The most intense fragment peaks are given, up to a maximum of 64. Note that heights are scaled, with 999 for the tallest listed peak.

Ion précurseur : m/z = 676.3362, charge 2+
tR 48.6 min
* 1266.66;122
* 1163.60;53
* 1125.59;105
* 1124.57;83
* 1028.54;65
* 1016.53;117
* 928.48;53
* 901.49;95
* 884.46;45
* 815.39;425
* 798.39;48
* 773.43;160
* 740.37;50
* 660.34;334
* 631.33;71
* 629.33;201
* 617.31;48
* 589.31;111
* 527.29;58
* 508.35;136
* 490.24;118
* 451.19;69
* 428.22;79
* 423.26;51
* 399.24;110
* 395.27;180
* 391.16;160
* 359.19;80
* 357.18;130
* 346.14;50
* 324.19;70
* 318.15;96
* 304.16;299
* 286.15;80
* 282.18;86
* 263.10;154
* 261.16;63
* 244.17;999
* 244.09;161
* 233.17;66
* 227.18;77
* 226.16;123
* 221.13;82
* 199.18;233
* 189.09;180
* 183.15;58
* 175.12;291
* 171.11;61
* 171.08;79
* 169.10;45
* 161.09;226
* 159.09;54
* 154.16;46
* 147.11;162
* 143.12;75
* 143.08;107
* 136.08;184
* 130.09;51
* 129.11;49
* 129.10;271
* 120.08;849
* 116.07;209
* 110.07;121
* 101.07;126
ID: STFN(+0.98)QIAVMDPK, 99%
Modified residues: deamidation on N4; Precursor error: +6.6 ppm; Intensity explained: 56%; Backbone bonds with an ion: 10 of 11; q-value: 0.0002; Species: Saccharomyces cerevisiae; Precursor neutral mass: 1350.658 Da; Stretches of unproven order: S1-T2
Peak labels: imm. Q = 101.07 | imm. F = 120.08 | y1-H2O = 129.10 | y1-NH3 = 130.09 | int(AV-CO) = 143.12 | y1 = 147.11 | a2 = 161.09 | b2-H2O = 171.08 | int(AV) = 171.11 | b2 = 189.09 | y2-H2O = 226.16 | int(N(+0.98)Q) = 244.09 | y2 = 244.17 | int(FN(+0.98)) = 263.10 | b3-H2O = 318.15 | int(N(+0.98)QI) = 357.18 | y3 = 359.19 | int(FN(+0.98)Q) = 391.16 | int(N(+0.98)QIA) = 428.22 | b4 = 451.19 | y4 = 490.24 | y5 = 589.31 | y6 = 660.34 | y7 = 773.43 | y8-NH3 = 884.46 | y8 = 901.49 | y9 = 1016.53 | y10 = 1163.60

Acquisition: In terms of species, the sample is from Saccharomyces cerevisiae. Sample details: material: mitochondria; genotype: fmp40 deletion; method: Orbitrap Exploris 480, DDA positive mode. The protease here was trypsin. Peptide fragmentation: HCD.